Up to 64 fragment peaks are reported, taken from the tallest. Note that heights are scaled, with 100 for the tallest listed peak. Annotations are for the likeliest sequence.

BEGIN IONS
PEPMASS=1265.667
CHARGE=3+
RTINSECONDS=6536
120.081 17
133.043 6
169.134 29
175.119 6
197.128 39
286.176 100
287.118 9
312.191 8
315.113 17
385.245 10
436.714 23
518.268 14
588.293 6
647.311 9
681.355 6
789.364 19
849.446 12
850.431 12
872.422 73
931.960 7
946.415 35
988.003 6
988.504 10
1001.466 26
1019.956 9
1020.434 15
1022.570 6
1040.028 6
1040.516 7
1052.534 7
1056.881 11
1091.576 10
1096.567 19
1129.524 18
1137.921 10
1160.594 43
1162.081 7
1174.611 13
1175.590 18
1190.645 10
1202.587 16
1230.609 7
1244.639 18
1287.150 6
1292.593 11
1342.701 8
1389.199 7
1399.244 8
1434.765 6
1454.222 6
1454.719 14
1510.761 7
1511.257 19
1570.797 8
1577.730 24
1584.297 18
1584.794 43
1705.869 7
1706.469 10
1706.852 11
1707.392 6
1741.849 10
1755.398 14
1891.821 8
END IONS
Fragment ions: 286.18 y3; 385.25 y4; 312.19 b3; 1040.03 b18 2+; 1096.57 b19 2+; 1160.59 b20 2+; 1244.64 b22 2+; 1342.70 b24 2+; 1399.24 b25 2+; 1434.77 b26 2+; 1584.79 b29 2+; 1705.87 b31 2+; 1755.40 b32 2+; 1570.80 y29-H2O 2+
Peptide: TPLPDLVTIHSPKEEEEYIQPAPVLAANDIEVPVA (90%)
Elemental formula: C172H272N40O56
Matched intensity: 30%
Bonds covered: 11 of 34
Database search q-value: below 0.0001
Neutral mass: 3793.979 Da

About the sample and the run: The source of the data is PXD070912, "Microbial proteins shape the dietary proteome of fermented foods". Sample conditions: material: tempeh; extract: SDS lysate, S-Trap tryptic peptides. Enzymatic digestion was performed using trypsin. The instrument was Orbitrap Exploris 480, and the fragmentation method was HCD.